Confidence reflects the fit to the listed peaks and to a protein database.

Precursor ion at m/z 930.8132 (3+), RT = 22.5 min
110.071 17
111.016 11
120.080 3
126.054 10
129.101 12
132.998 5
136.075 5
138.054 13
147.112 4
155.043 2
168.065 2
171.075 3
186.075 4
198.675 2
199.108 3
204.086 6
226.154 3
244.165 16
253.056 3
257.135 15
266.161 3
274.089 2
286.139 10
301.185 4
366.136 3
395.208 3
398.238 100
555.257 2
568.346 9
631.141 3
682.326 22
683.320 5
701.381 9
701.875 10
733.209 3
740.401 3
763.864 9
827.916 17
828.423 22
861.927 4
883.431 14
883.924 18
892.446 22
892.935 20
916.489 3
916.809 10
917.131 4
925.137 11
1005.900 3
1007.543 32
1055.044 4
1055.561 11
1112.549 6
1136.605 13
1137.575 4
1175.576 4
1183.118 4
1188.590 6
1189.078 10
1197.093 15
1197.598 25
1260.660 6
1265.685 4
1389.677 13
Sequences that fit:
1) (+43.01)-GRPEAQPPPLSSEHKEPVAGDAVPGPK, probability 0.90
Modifications: carbamylation on the N-terminus
Theoretical neutral mass: 2789.4097 Da
Mass error: +2.9 ppm
Intensity explained: 70%
Backbone bonds with an ion: 12 of 26
Observed mass: 2789.418 Da
Order taken from the database: G1-R2, P3-Q6, P7-E13, P17-A19, G20-D21, A22-V23
Ions assigned:
398.24	y4+
1007.54	y11+
1197.60	b23++ 13C
892.45	b16++
682.33	b6+
828.42	b15++ 13C
883.92	b16-NH3++
827.92	b15++
110.07	imm. H
244.17	y2+
1197.09	b23++
257.14	b2+
883.43	b16-H2O++
1136.61	y12+
1389.68	b13+
129.10	y1-H2O+
925.14	prec-NH3+++
286.14	internal DAV
568.35	y6+
701.38	y14++
763.86	b14++
1188.59	b23-NH3++
147.11	y1+
1055.04	y21++
301.19	y3+
740.40	y8+
226.15	y2-H2O+
266.16	internal HK

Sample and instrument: Sample species: Homo sapiens. Sample conditions: material: urine; clinical group: healthy; extract: protein fraction (ultrafiltration retentate, digested); fraction: fraction 6; method: LC-MS/MS, Q Exactive. Fragment ions were generated by HCD.